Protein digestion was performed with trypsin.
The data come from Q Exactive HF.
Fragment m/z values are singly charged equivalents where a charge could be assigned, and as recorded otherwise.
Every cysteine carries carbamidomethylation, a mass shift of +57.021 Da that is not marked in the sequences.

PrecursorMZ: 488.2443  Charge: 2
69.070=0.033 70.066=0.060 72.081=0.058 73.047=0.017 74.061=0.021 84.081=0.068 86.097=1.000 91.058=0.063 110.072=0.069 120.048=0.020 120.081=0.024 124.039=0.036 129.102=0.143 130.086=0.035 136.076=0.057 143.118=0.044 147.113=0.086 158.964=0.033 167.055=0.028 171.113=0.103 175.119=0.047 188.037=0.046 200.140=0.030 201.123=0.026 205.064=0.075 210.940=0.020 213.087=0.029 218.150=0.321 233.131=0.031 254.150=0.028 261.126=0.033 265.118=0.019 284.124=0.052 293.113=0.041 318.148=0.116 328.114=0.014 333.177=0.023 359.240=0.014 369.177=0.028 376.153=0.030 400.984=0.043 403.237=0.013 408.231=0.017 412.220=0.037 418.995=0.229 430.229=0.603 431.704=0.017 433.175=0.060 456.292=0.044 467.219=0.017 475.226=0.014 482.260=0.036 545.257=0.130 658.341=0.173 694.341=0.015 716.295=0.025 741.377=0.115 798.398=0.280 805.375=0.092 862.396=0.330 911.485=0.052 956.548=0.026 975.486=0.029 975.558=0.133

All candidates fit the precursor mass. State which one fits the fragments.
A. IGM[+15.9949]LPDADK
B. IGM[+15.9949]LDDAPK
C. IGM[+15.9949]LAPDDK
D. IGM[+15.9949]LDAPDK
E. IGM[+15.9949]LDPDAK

Best fit: E
Matching the b and y ions to the spectrum gives 9 for A, 9 for B, 8 for C, 9 for D and 11 for E.

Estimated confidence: 99%
Peak identities: 86.097 = imm. L/I, 430.229 = y4, 862.396 = y8, 218.150 = y2, 798.398 = y8-CH4SO, 658.341 = y6, 129.102 = y1-H2O, 545.257 = y5, 318.148 = b3, 741.377 = y7-CH4SO, 171.113 = b2, 805.375 = y7, 147.113 = y1, 205.064 = internal GM[+15.9949], 84.081 = imm. K-NH3, 433.175 = internal GM[+15.9949]LD, 70.066 = imm. P, 284.124 = internal PDA, 143.118 = a2, 412.220 = y4-H2O, 482.260 = b5-CH4SO, 130.086 = y1-NH3, 261.126 = internal M[+15.9949]L, 233.131 = internal M[+15.9949]L-CO, 200.140 = y2-H2O, 376.153 = internal M[+15.9949]LD, 975.486 = precursor, 213.087 = internal DP, 254.150 = b3-CH4SO, 201.123 = y2-NH3, 333.177 = y3, 431.704 = y8++, 694.341 = b7-CH4SO, 328.114 = internal DPD